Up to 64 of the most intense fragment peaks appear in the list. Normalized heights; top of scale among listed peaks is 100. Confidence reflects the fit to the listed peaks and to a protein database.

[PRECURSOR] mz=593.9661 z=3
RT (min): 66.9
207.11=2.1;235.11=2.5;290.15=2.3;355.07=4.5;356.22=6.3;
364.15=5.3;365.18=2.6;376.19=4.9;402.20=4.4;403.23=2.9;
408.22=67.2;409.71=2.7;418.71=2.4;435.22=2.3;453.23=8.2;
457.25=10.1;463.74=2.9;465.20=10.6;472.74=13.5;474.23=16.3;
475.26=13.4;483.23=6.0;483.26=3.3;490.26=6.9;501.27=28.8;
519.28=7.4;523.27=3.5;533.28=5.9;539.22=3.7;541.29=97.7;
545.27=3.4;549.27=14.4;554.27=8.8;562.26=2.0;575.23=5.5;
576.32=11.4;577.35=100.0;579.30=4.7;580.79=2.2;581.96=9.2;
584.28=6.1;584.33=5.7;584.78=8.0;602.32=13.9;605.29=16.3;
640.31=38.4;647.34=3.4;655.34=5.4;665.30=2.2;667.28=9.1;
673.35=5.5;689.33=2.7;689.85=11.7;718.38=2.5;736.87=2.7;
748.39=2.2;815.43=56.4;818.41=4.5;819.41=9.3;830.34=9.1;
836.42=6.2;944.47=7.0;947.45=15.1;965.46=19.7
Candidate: AATSAVTAYEPLDSLDR, probability 0.99
PTMs: none; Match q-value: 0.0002; Measured neutral mass: 1778.876 Da; Order taken from the database: T3-A5, D16-R17
Annotated peaks:
207.11=2.1 [AY-CO internal];235.11=2.5 [AY internal];290.15=2.3 [y2+];355.07=4.5 [n/a];356.22=6.3 [n/a];
364.15=5.3 [AYE internal];365.18=2.6 [n/a];376.19=4.9 [n/a];402.20=4.4 [b5+];403.23=2.9 [y3+];
408.22=67.2 [y7++];409.71=2.7 [n/a];418.71=2.4 [n/a];435.22=2.3 [VTAY internal];453.23=8.2 [n/a];
457.25=10.1 [n/a];463.74=2.9 [y8-H2O++];465.20=10.6 [TAYE internal];472.74=13.5 [y8++];474.23=16.3 [n/a];
475.26=13.4 [n/a];483.23=6.0 [n/a];483.26=3.3 [b6-H2O+];490.26=6.9 [y4+];501.27=28.8 [b6+];
519.28=7.4 [n/a];523.27=3.5 [n/a];533.28=5.9 [n/a];539.22=3.7 [n/a];541.29=97.7 [n/a];
545.27=3.4 [y9-H2O++];549.27=14.4 [n/a];554.27=8.8 [y9++];562.26=2.0 [n/a];575.23=5.5 [n/a];
576.32=11.4 [n/a];577.35=100.0 [n/a];579.30=4.7 [n/a];580.79=2.2 [y10-H2O++];581.96=9.2 [n/a];
584.28=6.1 [n/a];584.33=5.7 [n/a];584.78=8.0 [n/a];602.32=13.9 [b7+];605.29=16.3 [y5+];
640.31=38.4 [y11++];647.34=3.4 [n/a];655.34=5.4 [b8-H2O+];665.30=2.2 [n/a];667.28=9.1 [n/a];
673.35=5.5 [b8+];689.33=2.7 [n/a];689.85=11.7 [y12++];718.38=2.5 [y6+];736.87=2.7 [n/a];
748.39=2.2 [n/a];815.43=56.4 [y7+];818.41=4.5 [b9-H2O+];819.41=9.3 [y15++];830.34=9.1 [n/a];
836.42=6.2 [b9+];944.47=7.0 [y8+];947.45=15.1 [b10-H2O+];965.46=19.7 [b10+]

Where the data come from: The sample originates from Mus musculus. The sample: strain: mouse embryonic stem cells; material: nuclear extract; treatment: DSSO cross-linking; extract: anti-ARID1A immunoprecipitation, high-pH reversed-phase fractionated. The proteins had been digested by trypsin. Fragmentation: CID; instrument: Orbitrap Fusion Lumos.